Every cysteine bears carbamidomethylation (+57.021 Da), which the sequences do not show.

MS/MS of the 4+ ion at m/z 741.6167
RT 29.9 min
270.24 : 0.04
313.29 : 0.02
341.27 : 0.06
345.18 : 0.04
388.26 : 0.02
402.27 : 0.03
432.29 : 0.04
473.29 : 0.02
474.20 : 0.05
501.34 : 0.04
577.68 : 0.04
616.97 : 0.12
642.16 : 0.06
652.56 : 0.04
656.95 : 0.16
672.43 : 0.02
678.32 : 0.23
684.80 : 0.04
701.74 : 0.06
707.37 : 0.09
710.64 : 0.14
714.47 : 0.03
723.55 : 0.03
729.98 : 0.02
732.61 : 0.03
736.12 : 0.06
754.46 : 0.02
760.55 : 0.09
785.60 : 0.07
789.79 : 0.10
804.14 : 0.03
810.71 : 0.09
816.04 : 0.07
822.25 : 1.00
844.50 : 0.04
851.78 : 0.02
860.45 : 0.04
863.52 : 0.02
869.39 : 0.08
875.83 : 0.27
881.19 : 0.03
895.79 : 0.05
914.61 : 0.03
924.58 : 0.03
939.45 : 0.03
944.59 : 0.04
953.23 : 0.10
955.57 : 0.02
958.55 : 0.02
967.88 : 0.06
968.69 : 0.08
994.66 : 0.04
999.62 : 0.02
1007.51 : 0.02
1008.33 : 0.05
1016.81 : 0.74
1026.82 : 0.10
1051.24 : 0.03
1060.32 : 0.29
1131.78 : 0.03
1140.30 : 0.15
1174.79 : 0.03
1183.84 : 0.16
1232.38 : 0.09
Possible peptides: {"VGLACPSCSPGEETVHEVLRPGGQATVR": "very high"}
PTMs: only the fixed ones
Calculated monoisotopic mass: 2962.4389 Da
Precursor mass error: -0.4 ppm
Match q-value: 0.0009
Measured neutral mass: 2962.438 Da
Marked peaks:
mz,ion
785.60,y8
710.64,y13 2+
810.71,y15 2+
939.45,y17 2+
1016.81,y19 2+
678.32,y19 3+
1060.32,y20 2+
707.37,y20 3+
1140.30,y21 2+
1183.84,y22 2+
789.79,y22 3+
1232.38,y23 2+
270.24,b3
341.27,b4
501.34,b5
723.55,b14 2+

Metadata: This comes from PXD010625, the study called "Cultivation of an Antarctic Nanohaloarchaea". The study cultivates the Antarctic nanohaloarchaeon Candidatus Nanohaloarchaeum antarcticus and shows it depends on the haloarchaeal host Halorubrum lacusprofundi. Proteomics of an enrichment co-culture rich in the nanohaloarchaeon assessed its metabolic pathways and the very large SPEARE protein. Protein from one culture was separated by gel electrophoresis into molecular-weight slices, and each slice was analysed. Recorded for this sample: run type: fraction series; organism: Candidatus Nanohaloarchaeum antarcticus with Halorubrum lacusprofundi (enrichment co-culture); material: cells (whole cell protein extract); extract: SDS-PAGE gel slice, in-gel trypsin digest; fraction: gel slice below 52 kDa. Protein digestion was performed with trypsin. The peptides were measured on Orbitrap Fusion Lumos. Fragment tolerance: 0.5 m/z.